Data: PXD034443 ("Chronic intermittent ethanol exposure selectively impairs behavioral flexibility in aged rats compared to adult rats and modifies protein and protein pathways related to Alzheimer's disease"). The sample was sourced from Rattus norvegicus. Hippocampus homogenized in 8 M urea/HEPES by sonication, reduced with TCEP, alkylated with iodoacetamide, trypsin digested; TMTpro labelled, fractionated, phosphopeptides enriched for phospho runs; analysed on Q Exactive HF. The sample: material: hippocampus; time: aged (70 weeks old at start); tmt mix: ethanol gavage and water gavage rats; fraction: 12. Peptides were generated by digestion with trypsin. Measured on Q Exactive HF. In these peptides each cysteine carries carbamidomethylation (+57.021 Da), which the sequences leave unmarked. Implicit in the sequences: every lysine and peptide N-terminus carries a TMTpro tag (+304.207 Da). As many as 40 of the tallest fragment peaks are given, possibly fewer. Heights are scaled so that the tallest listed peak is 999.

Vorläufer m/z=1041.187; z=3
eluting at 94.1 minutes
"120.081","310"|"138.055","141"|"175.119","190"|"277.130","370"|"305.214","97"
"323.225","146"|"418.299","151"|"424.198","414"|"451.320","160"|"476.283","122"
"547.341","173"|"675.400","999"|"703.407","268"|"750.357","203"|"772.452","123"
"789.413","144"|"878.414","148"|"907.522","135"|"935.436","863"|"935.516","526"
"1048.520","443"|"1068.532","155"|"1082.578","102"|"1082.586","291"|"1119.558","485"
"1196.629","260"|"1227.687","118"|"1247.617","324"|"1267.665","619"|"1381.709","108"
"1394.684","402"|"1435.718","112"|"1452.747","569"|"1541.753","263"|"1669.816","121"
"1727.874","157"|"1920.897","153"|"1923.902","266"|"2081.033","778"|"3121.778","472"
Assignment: LEQPYFNANAQFFQALGQCSSLQR [0.99]
Modified residues: only the fixed ones
Monoisotopic mass: 3120.5412 Da
Share of listed intensity explained: 68%
Bond coverage: 19 of 23
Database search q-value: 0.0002
Fragment annotation: 120.081 imm(F); 175.119 y1; 305.214 cleaved tag; 418.299 b1; 547.341 b2; 675.400 b3; 750.357 y6; 772.452 b4; 878.414 y7; 907.522 a5; 935.436 y8; 935.516 b5; 1048.520 y9; 1082.586 b6; 1119.558 y10; 1196.629 b7; 1247.617 y11; 1267.665 b8; 1381.709 b9; 1394.684 y12; 1435.718 b10-NH3; 1452.747 b10; 1541.753 y13; 1669.816 y14; 1727.874 b12